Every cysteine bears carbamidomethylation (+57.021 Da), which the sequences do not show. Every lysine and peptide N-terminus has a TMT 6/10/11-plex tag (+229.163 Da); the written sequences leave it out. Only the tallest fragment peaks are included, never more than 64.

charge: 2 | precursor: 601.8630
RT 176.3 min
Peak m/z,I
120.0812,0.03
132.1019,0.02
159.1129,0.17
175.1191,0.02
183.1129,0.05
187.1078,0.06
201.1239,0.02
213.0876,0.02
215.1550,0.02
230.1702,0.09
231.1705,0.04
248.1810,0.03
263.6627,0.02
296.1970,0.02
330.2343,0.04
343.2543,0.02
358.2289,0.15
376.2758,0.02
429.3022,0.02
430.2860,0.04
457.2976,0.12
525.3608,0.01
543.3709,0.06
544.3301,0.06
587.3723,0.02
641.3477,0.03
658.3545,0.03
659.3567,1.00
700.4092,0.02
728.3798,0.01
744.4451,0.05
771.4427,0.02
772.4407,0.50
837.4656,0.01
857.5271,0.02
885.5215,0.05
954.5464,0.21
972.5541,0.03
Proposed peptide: QVSDLISVL
P(correct): 0.99
Other candidates: n/a
Modifications: only the fixed ones
Molecular formula: C51[13C]4H96N11[15N]O17
Theoretical neutral mass: 1201.7121 Da
Mass error: -0.5 ppm
Share of listed intensity explained: 87%
Cleavages seen: 8 of 8
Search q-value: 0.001
From protein: Probable ATP-dependent RNA helicase DDX5 (DDX5, P17844)
Species: Homo sapiens
Cleavage: one end was not made by the enzyme
Order not shown by the fragments: none
Identified fragments:
y1 132.1019
internal-VS-CO 159.1129
internal-IS-H2O 183.1129
internal-VS 187.1078
internal-IS 201.1239
cleaved tag 230.1702
y2 231.1705
a1 330.2343
b1 358.2289
a2 429.3022
b2 457.2976
b3 544.3301
b4-H2O 641.3477
b4 659.3567
a5 744.4451
b5 772.4407
a6 857.5271
b6 885.5215
b7-H2O 954.5464
b7 972.5541

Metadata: The sample derives from Homo sapiens. The sample: material: lung tissue; clinical group: never-smoker lung adenocarcinoma without EGFR or ALK alteration; extract: tryptic peptides, high-pH reversed-phase fraction, global proteome; fraction: 3. The digest was prepared with trypsin. Instrument: Q Exactive, HCD.